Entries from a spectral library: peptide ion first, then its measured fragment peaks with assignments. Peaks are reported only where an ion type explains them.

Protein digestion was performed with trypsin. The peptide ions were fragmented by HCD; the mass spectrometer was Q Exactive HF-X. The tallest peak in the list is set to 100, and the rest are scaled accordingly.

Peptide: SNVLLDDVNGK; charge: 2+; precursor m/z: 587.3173
[129.104, 3] = y1-H2O
[174.090, 5] = a2
[185.058, 7] = b2-NH3
[185.167, 5] = VL-CO internal
[202.085, 100] = b2
[204.137, 5] = y2
[213.162, 4] = VL internal
[273.159, 6] = a3
[283.143, 3] = b3-H2O
[284.126, 4] = b3-NH3
[301.155, 52] = b3
[318.181, 18] = y3
[344.149, 3] = LDD internal
[397.215, 3] = b4-NH3
[414.241, 6] = b4
[417.252, 7] = y4
[443.218, 3] = LDDV internal
[532.280, 10] = y5
[647.307, 24] = y6
[743.372, 3] = y7-NH3
[760.393, 45] = y7
[856.457, 3] = b8
[873.479, 39] = y8
[972.548, 10] = y9
Match confidence: confident

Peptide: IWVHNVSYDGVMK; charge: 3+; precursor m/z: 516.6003
[104.055, 23] = imm. M
[110.073, 68] = imm. H
[129.104, 52] = y1-H2O
[130.088, 27] = y1-NH3
[136.077, 54] = imm. Y
[147.115, 55] = y1
[159.094, 36] = imm. W
[237.138, 63] = VH internal
[252.112, 28] = HN internal
[272.179, 45] = a2
[278.157, 68] = y2
[300.178, 28] = b2
[325.678, 23] = b5 2+
[351.181, 33] = VHN internal
[423.217, 29] = WVH internal
[434.249, 51] = y4
[549.274, 31] = y5
[575.278, 100] = y10 2+
[624.815, 21] = y11 2+
[712.343, 33] = y6
[717.856, 30] = y12 2+
[749.414, 30] = b6
[799.375, 74] = y7
[898.447, 30] = y8
[1012.490, 56] = y9
Match confidence: confident

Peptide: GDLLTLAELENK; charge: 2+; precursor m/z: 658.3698
[129.104, 20] = y1-H2O
[147.115, 11] = y1
[201.126, 49] = DL-CO internal
[215.142, 16] = LT internal
[229.121, 17] = DL internal
[258.148, 16] = a3
[261.159, 34] = y2
[286.144, 100] = b3
[314.175, 10] = LAE internal
[372.192, 13] = y3-H2O
[390.204, 15] = y3
[482.266, 15] = b5-H2O
[500.276, 12] = b5
[503.289, 24] = y4
[632.334, 22] = y5
[703.371, 57] = y6
[816.456, 42] = y7
[917.506, 89] = y8
[1030.593, 21] = y9
Match confidence: confident

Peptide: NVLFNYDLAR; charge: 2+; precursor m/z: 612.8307
[120.083, 33] = imm. F
[175.121, 11] = y1
[186.126, 100] = a2
[201.126, 22] = DL-CO internal
[214.122, 56] = b2
[229.121, 13] = DL internal
[327.208, 18] = b3
[359.244, 15] = y3
[637.341, 11] = y5
[751.384, 30] = b6
[898.454, 57] = y7
[1011.540, 65] = y8
Match confidence: confident

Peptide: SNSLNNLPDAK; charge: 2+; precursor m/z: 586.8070
[129.104, 56] = y1-H2O
[130.088, 15] = y1-NH3
[147.115, 29] = y1
[185.058, 12] = b2-NH3
[201.126, 11] = y2-NH3
[202.085, 51] = b2
[218.153, 45] = y2
[271.107, 27] = b3-H2O
[289.118, 26] = b3
[333.181, 8] = y3
[377.207, 11] = y7-H2O 2+
[430.235, 100] = y4
[543.322, 16] = y5
[657.366, 18] = y6
[754.378, 11] = y7-NH3
[771.407, 76] = y7
[884.498, 16] = y8
[971.528, 25] = y9
Match confidence: confident